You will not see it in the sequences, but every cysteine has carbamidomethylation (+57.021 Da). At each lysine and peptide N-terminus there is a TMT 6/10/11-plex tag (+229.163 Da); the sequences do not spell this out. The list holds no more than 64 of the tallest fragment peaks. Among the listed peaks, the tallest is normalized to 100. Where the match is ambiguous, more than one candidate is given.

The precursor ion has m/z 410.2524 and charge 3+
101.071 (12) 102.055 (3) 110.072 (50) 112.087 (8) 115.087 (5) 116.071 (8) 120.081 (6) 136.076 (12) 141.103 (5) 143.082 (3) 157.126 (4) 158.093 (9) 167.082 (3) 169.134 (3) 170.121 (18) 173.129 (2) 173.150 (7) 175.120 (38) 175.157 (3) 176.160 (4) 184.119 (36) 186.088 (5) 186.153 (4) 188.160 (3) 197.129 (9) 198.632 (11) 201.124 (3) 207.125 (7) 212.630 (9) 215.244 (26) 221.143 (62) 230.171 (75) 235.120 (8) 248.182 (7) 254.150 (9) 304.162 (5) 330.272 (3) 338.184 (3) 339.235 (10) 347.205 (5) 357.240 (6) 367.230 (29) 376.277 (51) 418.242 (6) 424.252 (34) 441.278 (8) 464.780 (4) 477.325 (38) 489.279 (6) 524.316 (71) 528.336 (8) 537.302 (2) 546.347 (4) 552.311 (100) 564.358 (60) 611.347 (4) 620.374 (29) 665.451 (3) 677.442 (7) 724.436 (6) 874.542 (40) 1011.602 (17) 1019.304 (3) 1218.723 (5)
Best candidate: HGQISTK
Reliability: near certain
Other contenders: none found
Modified residues: only the fixed ones
Molecular formula: C48[13C]8H95N13[15N]2O15
Monoisotopic mass: 1227.7341 Da
Error: +1.0 ppm
Share of listed intensity explained: 58%
Bond coverage: 6 of 6
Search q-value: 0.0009
From protein: F-BAR domain only protein 2 (FCHO2, Q0JRZ9)
Protein positions: 27-33
Measured neutral mass: 1227.735 Da
Order taken from the database: none
Matched peaks:
552.311 b3
230.171 cleaved tag
524.316 a3
564.358 y3
376.277 y1
110.072 H immonium
477.325 y2
184.119 b1 2+
424.252 b2
367.230 b1
101.071 Q immonium
339.235 a1
212.630 b2 2+
158.093 int GQ-CO
677.442 y4
186.088 int GQ
546.347 y3-H2O
201.124 int IS
173.129 int IS-CO

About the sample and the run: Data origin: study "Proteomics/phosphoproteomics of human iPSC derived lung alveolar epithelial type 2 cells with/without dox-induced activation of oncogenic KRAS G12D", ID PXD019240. The biological source of the sample is Homo sapiens. Sample conditions: strain: iPSC line with NKX2-1 GFP and SFTPC tdTomato reporters; material: iPSC-derived alveolar epithelial type 2 cells; genotype: doxycycline-inducible KRAS G12D in AAVS1; extract: whole proteome; tmt mix: doxycycline vs vehicle. Cleaved with trypsin. Note that the instrument was Q Exactive HF-X. Processing: isotope clusters collapsed and converted to charge 1; other peaks left as measured.